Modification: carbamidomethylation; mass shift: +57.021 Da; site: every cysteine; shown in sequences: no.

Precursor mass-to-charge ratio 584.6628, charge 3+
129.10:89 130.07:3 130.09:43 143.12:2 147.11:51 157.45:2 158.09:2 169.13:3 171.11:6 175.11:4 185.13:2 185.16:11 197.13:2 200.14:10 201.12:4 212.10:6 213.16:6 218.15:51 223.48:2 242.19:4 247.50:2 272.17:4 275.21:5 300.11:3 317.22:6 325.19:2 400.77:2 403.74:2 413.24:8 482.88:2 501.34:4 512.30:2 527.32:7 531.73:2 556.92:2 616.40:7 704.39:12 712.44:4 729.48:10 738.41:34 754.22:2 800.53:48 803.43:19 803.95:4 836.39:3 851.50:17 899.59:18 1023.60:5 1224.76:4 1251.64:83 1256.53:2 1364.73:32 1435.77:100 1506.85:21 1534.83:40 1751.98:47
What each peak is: y1 +K 147.11, y2 +A 218.15, y3 +V 317.22, y5 +IA 501.34, b10 1251.64, b11 +I 1364.73, b12 +A 1435.77, b13 +V 1534.83, b14^2 +A 803.43, y1-H2O 129.10, y1-NH3 130.09, y2-H2O 200.14, y2-NH3 201.12, b2-NH3 300.11, b6-NH3 836.39, a13 1506.85, prec 1751.98, int(LG-CO) 143.12, int(LG) 171.11, int(IA) 185.13
Candidate sequences:
1. CRPRPWLLGDIAVAK - 90%
Mods: only the fixed ones; Chemical formula: C79H130N24O19S; Theoretical neutral mass: 1750.9665 Da; Precursor error: +0.1 ppm; Explained intensity: 71%; Observed mass: 1750.967 Da

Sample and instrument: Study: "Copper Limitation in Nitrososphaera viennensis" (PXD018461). The sample material stems from Nitrososphaera viennensis EN76. The protease used was trypsin. The mass spectrometer used for acquisition was Q Exactive Plus. Multiply charged fragments may be listed at their singly charged m/z, since the data were charge-deconvoluted.